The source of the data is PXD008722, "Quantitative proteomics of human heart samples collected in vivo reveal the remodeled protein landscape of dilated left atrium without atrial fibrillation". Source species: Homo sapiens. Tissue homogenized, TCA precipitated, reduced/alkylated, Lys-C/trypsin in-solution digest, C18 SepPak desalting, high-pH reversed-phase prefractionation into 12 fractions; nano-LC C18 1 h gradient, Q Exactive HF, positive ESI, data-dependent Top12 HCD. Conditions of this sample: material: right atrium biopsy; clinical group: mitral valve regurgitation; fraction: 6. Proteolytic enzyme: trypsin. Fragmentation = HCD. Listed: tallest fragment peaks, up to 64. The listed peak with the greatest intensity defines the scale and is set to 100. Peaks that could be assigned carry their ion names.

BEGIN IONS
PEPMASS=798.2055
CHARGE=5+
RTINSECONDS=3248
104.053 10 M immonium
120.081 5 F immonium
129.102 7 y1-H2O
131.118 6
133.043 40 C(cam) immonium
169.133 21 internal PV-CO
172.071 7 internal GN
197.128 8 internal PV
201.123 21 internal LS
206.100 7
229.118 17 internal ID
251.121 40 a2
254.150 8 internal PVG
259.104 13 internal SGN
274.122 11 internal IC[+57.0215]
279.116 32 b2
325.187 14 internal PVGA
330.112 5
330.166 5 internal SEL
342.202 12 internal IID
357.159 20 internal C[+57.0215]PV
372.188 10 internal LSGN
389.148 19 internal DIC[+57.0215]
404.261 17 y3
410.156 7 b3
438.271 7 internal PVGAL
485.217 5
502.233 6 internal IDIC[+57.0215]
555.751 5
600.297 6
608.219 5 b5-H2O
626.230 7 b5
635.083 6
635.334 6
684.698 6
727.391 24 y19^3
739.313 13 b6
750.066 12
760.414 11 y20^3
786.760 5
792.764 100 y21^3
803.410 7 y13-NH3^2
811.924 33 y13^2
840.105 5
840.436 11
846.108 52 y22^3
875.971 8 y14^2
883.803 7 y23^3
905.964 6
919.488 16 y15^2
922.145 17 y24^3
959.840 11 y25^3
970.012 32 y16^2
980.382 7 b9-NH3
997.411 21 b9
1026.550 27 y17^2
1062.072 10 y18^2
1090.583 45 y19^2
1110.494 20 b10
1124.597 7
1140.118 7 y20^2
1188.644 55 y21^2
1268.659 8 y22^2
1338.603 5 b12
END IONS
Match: MFMSELSGNIIDIC[+57.0215]PVGALTSKPYAFTARPWETRK (0.99)
PTMs: carbamidomethylation on C14; Precursor error: +0.5 ppm; Share of listed intensity explained: 90%; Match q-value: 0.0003; Taxon: Homo sapiens; Neutral mass: 3985.991 Da; Order taken from the database: M1-F2, S4-E5, S7-N9, P23-E32, T33-K35